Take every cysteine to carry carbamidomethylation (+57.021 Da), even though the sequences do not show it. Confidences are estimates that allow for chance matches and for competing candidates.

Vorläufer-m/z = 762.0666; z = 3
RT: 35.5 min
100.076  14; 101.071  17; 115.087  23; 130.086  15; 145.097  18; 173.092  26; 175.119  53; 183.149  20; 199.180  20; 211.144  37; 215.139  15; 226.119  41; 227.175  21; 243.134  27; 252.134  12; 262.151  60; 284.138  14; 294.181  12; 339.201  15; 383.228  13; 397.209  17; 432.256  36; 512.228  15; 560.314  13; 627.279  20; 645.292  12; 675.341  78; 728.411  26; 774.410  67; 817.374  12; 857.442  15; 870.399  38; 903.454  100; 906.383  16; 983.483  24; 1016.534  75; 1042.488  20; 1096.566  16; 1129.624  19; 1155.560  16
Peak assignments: 101.07 Imm-Q; 145.10 a2; 173.09 b2; 175.12 y1; 183.15 internal PL-28; 199.18 internal LL-28; 211.14 internal PL; 215.14 internal LE-28; 226.12 internal PQ; 227.18 internal LL; 243.13 internal LE; 252.13 b3-18; 262.15 y2; 339.20 internal PQL; 383.23 b4; 397.21 internal PLAD; 432.26 y4; 560.31 y5; 645.29 internal PLADM[+15.9949]T; 675.34 y6; 774.41 y7; 817.37 b8; 903.45 y8; 1016.53 y9; 1042.49 b10; 1129.62 y10; 1155.56 b11
Putative IDs:
- ATPLADM[+15.9949]TPQLLLEVS[+27.9949]QGLSR (confidence 0.90)
Formula: C98H166N26O34S; Error: -0.0 ppm; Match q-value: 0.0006; Protein: Talin rod domain-containing protein 1 (TLNRD1, Q9H1K6); Location: 169-189; Observed mass: 2283.178 Da

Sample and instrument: Sample from Homo sapiens. Recorded for this sample: strain: HEK293T; material: cell lysate; genotype: transient expression of GFP-TLNRD1; treatment: GFP-TLNRD1 bait; medium: DMEM with 10% fetal bovine serum; extract: GFP-Trap pulldown. The peptides come from proteins digested with trypsin. The instrument was Orbitrap Fusion Lumos, and the fragmentation method was HCD.